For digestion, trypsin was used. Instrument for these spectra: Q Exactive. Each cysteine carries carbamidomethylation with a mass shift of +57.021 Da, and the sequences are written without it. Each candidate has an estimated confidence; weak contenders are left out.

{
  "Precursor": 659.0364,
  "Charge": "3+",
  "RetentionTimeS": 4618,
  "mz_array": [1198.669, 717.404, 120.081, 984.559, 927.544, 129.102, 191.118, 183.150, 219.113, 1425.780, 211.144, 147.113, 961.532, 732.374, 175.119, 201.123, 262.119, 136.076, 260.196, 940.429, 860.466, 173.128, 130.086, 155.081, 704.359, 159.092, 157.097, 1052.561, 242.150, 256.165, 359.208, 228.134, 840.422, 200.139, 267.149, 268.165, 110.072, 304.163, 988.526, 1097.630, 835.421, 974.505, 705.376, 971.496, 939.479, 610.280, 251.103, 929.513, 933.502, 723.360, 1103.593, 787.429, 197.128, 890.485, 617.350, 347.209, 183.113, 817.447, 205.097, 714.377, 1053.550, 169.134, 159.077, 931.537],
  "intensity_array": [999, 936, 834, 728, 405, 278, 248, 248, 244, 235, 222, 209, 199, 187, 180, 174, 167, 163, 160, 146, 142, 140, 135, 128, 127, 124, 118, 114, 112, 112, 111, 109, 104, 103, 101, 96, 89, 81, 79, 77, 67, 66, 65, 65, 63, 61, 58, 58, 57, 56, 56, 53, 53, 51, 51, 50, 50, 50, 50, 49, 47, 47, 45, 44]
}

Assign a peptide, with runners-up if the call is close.
VGVFFGGLPIQKDEEVLK - 99%

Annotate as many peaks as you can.
- 147.113: y1
- 260.196: y2
- 617.350: y5
- 732.374: y6
- 860.466: y7
- 988.526: y8
- 1198.669: y10
- 1425.780: y13
- 157.097: b2
- 256.165: b3
- 130.086: y1-NH3
- 714.377: y6-H2O
- 971.496: y8-NH3
- 929.513: y17-H2O++
- 129.102: a2
- 228.134: internal GGL
- 262.119: internal FGG
- 268.165: internal GLP
- 304.163: internal GVF
- 120.081: imm(F)